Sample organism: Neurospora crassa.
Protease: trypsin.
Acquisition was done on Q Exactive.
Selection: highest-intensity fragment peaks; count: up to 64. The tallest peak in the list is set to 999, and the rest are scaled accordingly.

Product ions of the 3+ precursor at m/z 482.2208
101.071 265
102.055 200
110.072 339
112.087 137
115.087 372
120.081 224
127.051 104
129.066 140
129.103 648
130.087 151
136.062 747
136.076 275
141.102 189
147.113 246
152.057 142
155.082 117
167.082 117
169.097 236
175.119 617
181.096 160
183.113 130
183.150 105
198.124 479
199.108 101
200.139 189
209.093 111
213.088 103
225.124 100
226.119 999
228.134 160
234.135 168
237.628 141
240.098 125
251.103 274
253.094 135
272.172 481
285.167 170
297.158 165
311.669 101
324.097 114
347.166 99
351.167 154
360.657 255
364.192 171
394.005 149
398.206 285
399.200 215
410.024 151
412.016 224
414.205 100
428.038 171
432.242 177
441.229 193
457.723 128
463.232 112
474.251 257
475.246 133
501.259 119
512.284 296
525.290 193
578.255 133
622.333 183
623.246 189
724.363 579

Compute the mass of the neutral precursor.
Multiplying (m/z − 1.00728) by 3 gives a neutral mass of 1443.641 Da.

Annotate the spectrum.
| m/z | ion |
|---|---|
| 147.113 | y1 |
| 399.200 | y3 |
| 512.284 | y4 |
| 724.363 | y6 |
| 475.246 | y8²⁺ |
| 324.097 | b3 |
| 129.103 | y1-H2O |
| 130.087 | y1-NH3 |
| 127.051 | b2-H3PO4 |
| 226.119 | b3-H3PO4 |
| 297.158 | b4-H3PO4 |
| 398.206 | b5-H3PO4 |
| 228.134 | int. GVA |
| 463.232 | int. PDLH |
| 578.255 | int. PDLHD |
| 101.071 | imm(Q) |
| 110.072 | imm(H) |

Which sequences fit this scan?
S[Phospho]GVATPQPDLHDK
Est. probability: 99%

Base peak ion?
The signal at m/z 226.119 is annotated b3-H3PO4: the first 3 residues (SGV), charge 1+ after loss of phosphoric acid.

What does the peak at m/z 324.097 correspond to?
The peak at m/z 324.097 comes from b3, that is, the first 3 residues (SGV), charge 1+.

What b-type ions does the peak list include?
b3.

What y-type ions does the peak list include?
y1, y3, y4, y6 and y8.